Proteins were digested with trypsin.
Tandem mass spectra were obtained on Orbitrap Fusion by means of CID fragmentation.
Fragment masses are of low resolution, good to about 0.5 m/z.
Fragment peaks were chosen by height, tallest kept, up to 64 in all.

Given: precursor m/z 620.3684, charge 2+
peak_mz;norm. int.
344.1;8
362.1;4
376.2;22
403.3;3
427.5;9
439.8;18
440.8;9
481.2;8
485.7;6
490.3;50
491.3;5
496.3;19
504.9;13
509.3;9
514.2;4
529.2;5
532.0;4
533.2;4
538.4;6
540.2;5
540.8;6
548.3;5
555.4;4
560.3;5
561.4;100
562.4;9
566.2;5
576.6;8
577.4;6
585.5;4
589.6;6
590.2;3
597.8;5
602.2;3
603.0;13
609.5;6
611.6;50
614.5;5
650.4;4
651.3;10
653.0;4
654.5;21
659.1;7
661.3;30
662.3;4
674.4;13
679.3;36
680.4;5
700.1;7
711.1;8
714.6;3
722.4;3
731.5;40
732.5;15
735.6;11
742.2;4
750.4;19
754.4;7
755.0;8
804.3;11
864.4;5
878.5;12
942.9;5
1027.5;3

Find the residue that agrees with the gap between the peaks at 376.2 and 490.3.
Here the gap is 114.1, a match for asparagine (N) with its residue mass of 114.0.

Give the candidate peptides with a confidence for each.
FTLFGIANK(tmt)
Conf.: 99%

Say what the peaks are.
| m/z | ion |
|---|---|
| 344.1 | b3-H2O |
| 362.1 | b3 |
| 376.2 | y1 |
| 439.8 | y6 2+ |
| 481.2 | a4 |
| 490.3 | y2 |
| 496.3 | y7 2+ |
| 509.3 | b4 |
| 548.3 | b5-H2O |
| 561.4 | y3 |
| 562.4 | y3 isotope |
| 566.2 | b5 |
| 611.6 | parent-H2O 2+ |
| 661.3 | b6-H2O |
| 662.3 | b6-H2O isotope |
| 674.4 | y4 |
| 679.3 | b6 |
| 680.4 | b6 isotope |
| 722.4 | a7 |
| 731.5 | y5 |
| 732.5 | y5 isotope |
| 750.4 | b7 |
| 864.4 | b8 |
| 878.5 | y6 |

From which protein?
Tenascin-X (TNXB, P22105), residues 1225 to 1233.

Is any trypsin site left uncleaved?
The peptide contains none.

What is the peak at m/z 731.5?
That's y5 at m/z 731.5, in other words the last 5 residues (GIANK), charge 1+.